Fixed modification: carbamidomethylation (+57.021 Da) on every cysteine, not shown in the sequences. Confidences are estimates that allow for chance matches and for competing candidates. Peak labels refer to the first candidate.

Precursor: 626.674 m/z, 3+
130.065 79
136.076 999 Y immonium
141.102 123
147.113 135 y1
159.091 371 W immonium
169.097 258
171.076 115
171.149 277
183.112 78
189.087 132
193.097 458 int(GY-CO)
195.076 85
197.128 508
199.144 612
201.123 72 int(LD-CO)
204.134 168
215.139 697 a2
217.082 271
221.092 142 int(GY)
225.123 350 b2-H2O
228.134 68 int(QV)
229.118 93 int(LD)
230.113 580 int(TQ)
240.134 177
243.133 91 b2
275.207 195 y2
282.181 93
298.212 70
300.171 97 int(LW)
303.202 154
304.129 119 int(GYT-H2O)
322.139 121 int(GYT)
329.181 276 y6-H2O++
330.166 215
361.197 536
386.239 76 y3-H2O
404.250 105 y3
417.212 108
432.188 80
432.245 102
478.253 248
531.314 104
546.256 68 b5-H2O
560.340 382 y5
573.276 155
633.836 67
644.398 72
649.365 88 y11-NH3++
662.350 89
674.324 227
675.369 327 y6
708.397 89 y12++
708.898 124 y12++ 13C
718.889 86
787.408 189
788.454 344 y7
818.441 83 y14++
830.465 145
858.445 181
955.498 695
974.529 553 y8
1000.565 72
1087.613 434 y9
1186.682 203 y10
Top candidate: ELGYTQVLWLDGVEKK
Estimated confidence: very high, 99%
Competing matches: nothing close
Mods: none
From protein: Branched-chain-amino-acid aminotransferase (Cthe_0856, A3DDR1)
Location: 213-228
Protein's organism: Acetivibrio thermocellus
Precursor neutral mass: 1877.000 Da
Stretches of unproven order: E1-L2, G3-Y4, T5-Q6, G12-V13

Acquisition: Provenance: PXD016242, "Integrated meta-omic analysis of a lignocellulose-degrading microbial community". Sample conditions: organism: SEM1b microbial consortium (Ruminiclostridium thermocellum, Coprothermobacter proteolyticus, Methanothermobacter thermautotrophicus and others); material: cells from culture; medium: spruce cellulose medium; time: 13 h. Protease for the digest: trypsin. Note that the data were acquired on Q Exactive with HCD fragmentation.